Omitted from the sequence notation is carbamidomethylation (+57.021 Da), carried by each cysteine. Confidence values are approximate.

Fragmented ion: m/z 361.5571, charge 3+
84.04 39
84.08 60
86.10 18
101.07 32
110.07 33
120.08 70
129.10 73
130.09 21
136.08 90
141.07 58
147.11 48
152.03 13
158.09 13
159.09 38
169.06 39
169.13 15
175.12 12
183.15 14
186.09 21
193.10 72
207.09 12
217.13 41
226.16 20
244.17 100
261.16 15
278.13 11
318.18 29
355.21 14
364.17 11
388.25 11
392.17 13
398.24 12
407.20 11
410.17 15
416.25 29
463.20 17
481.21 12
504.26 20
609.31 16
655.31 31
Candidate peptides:
1. KTSVVQPVPK, 0.90
PTMs: none
Error: -0.1 ppm
Explained intensity: 40%
Cleavages seen: 4 of 9
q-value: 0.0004
Source protein: Scm polycomb group protein like 2 (Scml2, B1AVB3)
Protein's organism: Mus musculus
Order not fixed by the main ion series: K1-S3, V5-V8
Fragment matches:
84.04 39 immonium Q-NH3
84.08 60 immonium K-NH3
86.10 18 unassigned
101.07 32 immonium Q
110.07 33 unassigned
120.08 70 unassigned
129.10 73 y1-H2O
130.09 21 y1-NH3
136.08 90 unassigned
141.07 58 unassigned
147.11 48 y1
152.03 13 unassigned
158.09 13 unassigned
159.09 38 b3 2+
169.06 39 unassigned
169.13 15 unassigned
175.12 12 unassigned
183.15 14 unassigned
186.09 21 unassigned
193.10 72 unassigned
207.09 12 unassigned
217.13 41 unassigned
226.16 20 y2-H2O
244.17 100 y2
261.16 15 unassigned
278.13 11 unassigned
318.18 29 unassigned
355.21 14 unassigned
364.17 11 unassigned
388.25 11 a4
392.17 13 unassigned
398.24 12 b4-H2O
407.20 11 unassigned
410.17 15 unassigned
416.25 29 b4
463.20 17 unassigned
481.21 12 unassigned
504.26 20 unassigned
609.31 16 unassigned
655.31 31 unassigned

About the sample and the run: Sample source (organism): Mus musculus. Experimental condition: strain: EGFP-SSC cell line; material: spermatogonial stem cell lysate; treatment: H3K9me2 peptide bait; time: 48 h differentiation co-culture; extract: biotin-streptavidin peptide pull-down, on-bead digest. Protein digestion was performed with trypsin. Mass spectrometer used: Orbitrap Fusion Lumos. Fragment peaks have been charge-reduced to 1+ wherever their charge could be determined.